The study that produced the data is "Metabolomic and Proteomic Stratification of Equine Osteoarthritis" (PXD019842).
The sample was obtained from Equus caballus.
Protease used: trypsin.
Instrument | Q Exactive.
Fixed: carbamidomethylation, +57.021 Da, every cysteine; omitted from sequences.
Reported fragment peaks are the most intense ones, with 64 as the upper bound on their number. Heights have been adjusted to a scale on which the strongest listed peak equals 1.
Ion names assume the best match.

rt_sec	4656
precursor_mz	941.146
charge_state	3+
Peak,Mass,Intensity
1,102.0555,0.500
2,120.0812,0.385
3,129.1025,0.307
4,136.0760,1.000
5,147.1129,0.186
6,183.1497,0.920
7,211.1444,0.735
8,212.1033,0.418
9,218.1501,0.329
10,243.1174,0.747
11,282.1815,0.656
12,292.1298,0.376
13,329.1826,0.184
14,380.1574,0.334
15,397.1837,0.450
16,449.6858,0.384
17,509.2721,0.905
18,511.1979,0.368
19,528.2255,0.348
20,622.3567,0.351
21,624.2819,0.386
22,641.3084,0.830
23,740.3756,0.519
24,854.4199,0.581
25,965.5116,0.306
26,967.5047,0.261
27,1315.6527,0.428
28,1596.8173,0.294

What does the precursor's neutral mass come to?
Applying (m/z − 1.00728) × 3 yields 2820.416 Da.

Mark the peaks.
147.1129: y1+; 218.1501: y2+; 509.2721: y4+; 622.3567: y5+; 1315.6527: y11+; 1596.8173: y14+; 212.1033: b2+; 397.1837: b4+; 528.2255: b5+; 641.3084: b6+; 740.3756: b7+; 854.4199: b8+; 967.5047: b9+; 129.1025: y1-H2O+; 329.1826: y3-NH3+; 380.1574: b4-NH3+; 511.1979: b5-NH3+; 624.2819: b6-NH3+; 183.1497: int. PL-CO; 211.1444: int. PL; 282.1815: int. PLA; 292.1298: int. YQ; 102.0555: E immonium; 136.0760: Y immonium

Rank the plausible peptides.
1. NPNAMLVNLEEPLASTYQDVLYQAK (99%)

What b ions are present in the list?
b2, b4, b5, b6, b7, b8 and b9.